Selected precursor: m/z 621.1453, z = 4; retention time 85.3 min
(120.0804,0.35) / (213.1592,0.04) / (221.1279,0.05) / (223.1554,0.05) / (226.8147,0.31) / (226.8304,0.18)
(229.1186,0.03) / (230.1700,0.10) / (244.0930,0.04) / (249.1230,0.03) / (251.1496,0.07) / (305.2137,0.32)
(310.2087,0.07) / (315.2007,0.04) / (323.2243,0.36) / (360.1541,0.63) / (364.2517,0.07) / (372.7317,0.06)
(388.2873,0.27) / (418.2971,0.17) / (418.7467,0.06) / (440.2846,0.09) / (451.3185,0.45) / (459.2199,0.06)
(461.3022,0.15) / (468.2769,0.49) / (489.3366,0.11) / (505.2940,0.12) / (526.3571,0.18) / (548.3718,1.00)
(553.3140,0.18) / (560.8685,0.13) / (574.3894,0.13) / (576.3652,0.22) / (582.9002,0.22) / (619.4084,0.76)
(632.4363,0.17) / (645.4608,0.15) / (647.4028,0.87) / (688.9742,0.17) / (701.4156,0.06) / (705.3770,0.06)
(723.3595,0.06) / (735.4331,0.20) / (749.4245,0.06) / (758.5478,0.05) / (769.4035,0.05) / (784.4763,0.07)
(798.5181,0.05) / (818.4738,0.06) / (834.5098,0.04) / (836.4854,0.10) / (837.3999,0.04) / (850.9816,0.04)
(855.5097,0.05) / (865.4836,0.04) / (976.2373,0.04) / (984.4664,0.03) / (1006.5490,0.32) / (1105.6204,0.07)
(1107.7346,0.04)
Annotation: {"451.32": "y1 +K(tmtpro)", "619.41": "y3 +PA", "310.21": "y3 2+", "526.36": "y4 2+ +K(tmtpro)", "582.90": "y5 2+ +I", "632.44": "y6 2+ +V", "688.97": "y7 2+ +I", "418.30": "b1 +(tmtpro)-I", "489.34": "b2 +A", "576.37": "b3 +S", "647.40": "b4 +A", "1006.55": "b7 +PFD", "1105.62": "b8 +V", "574.39": "y5-NH3 2+", "548.37": "a3", "213.16": "int(VI)", "360.15": "int(PFD)", "459.22": "int(PFDV)", "645.46": "int(VIK(tmtpro))", "758.55": "int(IVIK(tmtpro))", "120.08": "immonium F", "305.21": "intact tag"}
Candidates:
  (tmtpro)-IASAPFDVIVIK(tmtpro)PAK(tmtpro) - 0.99
Modifications: a TMTpro tag on the N-terminus, a TMTpro tag on K12 and a TMTpro tag on K15 | Calculated mass: 2480.5552 Da | Explained intensity: 62% | Neutral mass: 2480.552 Da

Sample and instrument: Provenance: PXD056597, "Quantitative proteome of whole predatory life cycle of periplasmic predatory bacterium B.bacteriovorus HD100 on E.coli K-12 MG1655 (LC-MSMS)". The sample was obtained from Bdellovibrio bacteriovorus HD100. Protease for the digest: trypsin. Instrument for these spectra: Orbitrap Fusion Lumos.